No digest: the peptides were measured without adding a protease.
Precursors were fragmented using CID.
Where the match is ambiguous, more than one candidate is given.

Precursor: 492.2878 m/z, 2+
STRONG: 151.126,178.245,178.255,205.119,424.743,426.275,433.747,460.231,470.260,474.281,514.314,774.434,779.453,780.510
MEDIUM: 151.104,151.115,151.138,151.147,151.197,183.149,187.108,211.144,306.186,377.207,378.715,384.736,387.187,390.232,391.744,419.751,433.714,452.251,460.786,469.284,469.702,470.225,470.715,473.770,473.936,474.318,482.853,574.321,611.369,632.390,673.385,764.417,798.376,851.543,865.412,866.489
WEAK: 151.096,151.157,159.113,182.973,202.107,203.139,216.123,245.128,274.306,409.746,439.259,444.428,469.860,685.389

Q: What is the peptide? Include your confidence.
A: FPRLPPASV
Match confidence: 99%

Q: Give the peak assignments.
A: y2-H2O (187.108), y2 (205.119), b2 (245.128), b5^2 (306.186), b7^2 (390.232), y8-H2O^2 (409.746), b8-H2O^2 (424.743), b8^2 (433.747), y5-H2O (452.251), y5 (470.260), b4 (514.314), b5 (611.369), internal-PRLPPA (632.390), b7 (779.453), b8 (866.489)

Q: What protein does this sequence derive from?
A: Uncharacterized protein C15orf39 (C15orf39, Q6ZRI6), residues 854 to 862.

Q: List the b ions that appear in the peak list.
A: b2, b4, b5, b7 and b8.

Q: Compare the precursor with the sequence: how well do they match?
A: That is an error of +1.1 ppm, since the calculated m/z is 492.2873.